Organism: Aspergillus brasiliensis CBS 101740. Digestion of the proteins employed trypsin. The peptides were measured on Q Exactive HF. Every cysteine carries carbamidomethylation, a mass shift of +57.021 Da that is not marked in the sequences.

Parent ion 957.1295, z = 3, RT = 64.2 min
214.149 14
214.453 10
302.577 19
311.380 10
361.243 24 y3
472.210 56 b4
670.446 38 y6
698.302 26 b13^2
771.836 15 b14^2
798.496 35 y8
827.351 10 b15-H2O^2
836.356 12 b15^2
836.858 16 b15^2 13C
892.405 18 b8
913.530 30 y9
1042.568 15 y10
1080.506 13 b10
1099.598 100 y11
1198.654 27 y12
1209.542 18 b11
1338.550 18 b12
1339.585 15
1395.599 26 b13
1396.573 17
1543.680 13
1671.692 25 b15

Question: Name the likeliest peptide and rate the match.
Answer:
  DAERPPPETSEEGFEVGEDGAPIVTLK (confidence 0.99)

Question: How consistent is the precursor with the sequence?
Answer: Calculation gives m/z 957.1294, hence an error of +0.1 ppm.

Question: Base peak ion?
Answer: Peak m/z 1099.598 -> y11: the last 11 residues (GEDGAPIVTLK), charge 1+.

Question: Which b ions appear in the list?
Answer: b4, b8, b10, b11, b12, b13, b14 and b15.